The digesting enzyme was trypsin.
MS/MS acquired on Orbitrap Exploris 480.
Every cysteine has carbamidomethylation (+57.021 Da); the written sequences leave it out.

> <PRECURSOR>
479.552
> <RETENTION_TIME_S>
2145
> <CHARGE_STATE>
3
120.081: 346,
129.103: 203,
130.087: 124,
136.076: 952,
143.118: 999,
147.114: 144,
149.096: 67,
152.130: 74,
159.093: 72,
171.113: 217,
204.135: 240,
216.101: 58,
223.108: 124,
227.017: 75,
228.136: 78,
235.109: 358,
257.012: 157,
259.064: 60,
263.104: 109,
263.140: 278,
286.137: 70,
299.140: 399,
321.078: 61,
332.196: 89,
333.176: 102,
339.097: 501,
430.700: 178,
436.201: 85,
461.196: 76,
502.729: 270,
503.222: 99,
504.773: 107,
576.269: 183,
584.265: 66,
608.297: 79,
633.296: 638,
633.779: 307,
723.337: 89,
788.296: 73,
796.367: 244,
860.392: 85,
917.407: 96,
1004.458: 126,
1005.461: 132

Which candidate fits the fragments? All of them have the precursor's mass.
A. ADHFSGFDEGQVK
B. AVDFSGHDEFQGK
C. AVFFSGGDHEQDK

AVDFSGHDEFQGK, choice B. Per candidate, the matched b and y ions number 1 for A, 14 for B and 3 for C.

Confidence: 99%
Ions assigned: 120.081 -> imm. F, 129.103 -> y1-H2O, 130.087 -> y1-NH3, 143.118 -> a2, 147.114 -> y1, 171.113 -> b2, 204.135 -> y2, 235.109 -> int. FS, 263.104 -> int. DF, 286.137 -> b3, 332.196 -> y3, 430.700 -> y7++, 502.729 -> y9++, 576.269 -> y10++, 608.297 -> y5, 633.779 -> y11++, 723.337 -> y6, 860.392 -> y7, 917.407 -> y8, 1004.458 -> y9, 1005.461 -> y9 13C